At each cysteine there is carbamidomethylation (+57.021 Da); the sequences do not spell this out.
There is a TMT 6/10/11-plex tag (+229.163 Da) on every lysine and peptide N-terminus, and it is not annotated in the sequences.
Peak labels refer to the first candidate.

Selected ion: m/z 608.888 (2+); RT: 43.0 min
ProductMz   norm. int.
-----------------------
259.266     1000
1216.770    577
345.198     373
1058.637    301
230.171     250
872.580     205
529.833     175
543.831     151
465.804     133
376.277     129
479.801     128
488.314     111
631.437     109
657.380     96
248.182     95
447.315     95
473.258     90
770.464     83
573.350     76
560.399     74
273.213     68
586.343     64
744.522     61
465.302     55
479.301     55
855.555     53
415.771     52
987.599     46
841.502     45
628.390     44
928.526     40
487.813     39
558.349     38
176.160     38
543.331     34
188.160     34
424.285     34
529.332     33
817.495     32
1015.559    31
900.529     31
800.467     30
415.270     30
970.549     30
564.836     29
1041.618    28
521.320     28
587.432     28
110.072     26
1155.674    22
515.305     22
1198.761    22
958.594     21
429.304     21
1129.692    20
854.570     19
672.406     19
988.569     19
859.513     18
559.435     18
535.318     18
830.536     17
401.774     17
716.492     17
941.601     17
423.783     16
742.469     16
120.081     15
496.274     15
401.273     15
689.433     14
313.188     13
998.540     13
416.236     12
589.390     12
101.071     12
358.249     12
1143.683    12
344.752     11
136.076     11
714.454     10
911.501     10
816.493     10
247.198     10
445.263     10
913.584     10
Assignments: 101.071 [immonium Q], 230.171 [intact tag], 313.188 [internal QIA], 345.198 [b1], 376.277 [y1], 429.304 [y2-H2O], 445.263 [a2], 447.315 [y2], 473.258 [b2], 558.349 [a3], 560.399 [y3], 586.343 [b3], 631.437 [y4], 657.380 [b4], 742.469 [a5], 744.522 [y5], 770.464 [b5], 841.502 [b6], 855.555 [y6-NH3], 872.580 [y6], 1216.770 [parent]
Likeliest peptide: N[+0.9840]QIALAK - high, 99%
PTMs: deamidation on N1
Elemental formula: C49[13C]8H99N11[15N]2O15
Explained intensity: 40%
Bonds covered: 6 of 6
Source protein: Uncharacterized metal-dependent hydrolase YabD (yabD, P37545)
Protein positions: 113-119
Observed mass: 1215.761 Da

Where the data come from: Derived from Bacillus subtilis PY79. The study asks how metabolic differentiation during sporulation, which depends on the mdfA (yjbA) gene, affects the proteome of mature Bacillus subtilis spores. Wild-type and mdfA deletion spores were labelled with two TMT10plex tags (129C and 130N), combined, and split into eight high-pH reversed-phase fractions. Sample details: strain: PY79; material: mature spores; extract: high pH reversed-phase peptide fraction; fraction: 4. The digesting enzyme was trypsin. The peptides were measured on Orbitrap Fusion.